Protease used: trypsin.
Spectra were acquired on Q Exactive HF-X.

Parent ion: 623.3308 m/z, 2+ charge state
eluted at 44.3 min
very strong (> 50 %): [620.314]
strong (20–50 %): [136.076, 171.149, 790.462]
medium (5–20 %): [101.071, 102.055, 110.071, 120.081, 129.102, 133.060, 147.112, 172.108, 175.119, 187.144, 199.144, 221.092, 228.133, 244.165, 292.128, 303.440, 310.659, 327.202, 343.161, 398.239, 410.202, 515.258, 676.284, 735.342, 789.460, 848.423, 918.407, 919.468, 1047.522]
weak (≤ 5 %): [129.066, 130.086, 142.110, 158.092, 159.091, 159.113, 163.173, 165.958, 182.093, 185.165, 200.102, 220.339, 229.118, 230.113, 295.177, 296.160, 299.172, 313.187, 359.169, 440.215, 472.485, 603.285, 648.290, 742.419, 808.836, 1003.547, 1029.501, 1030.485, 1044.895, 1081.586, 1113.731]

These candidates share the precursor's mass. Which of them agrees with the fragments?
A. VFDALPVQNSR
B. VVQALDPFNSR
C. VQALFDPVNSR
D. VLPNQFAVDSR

Answer: B
Compare the matched b and y ions: 2 for A, 10 for B, 3 for C and 1 for D.

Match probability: 99%
Explained peaks: y5 620.314 | a2 171.149 | y8 919.468 | y7 848.423 | b3 327.202 | y6 735.342 | y9 1047.522 | b2 199.144 | immonium Q 101.071 | y9-18^2 515.258 | immonium F 120.081 | y1 175.119 | internal-VQ 228.133 | b4 398.239 | internal-QA-28 172.108 | y5^2 310.659 | y5-17 603.285 | internal-QA 200.102 | internal-VQA 299.172 | y9-18 1029.501 | y9-17 1030.485 | internal-QAL 313.187 | internal-LD 229.118 | y1-17 158.092 | y3-17 359.169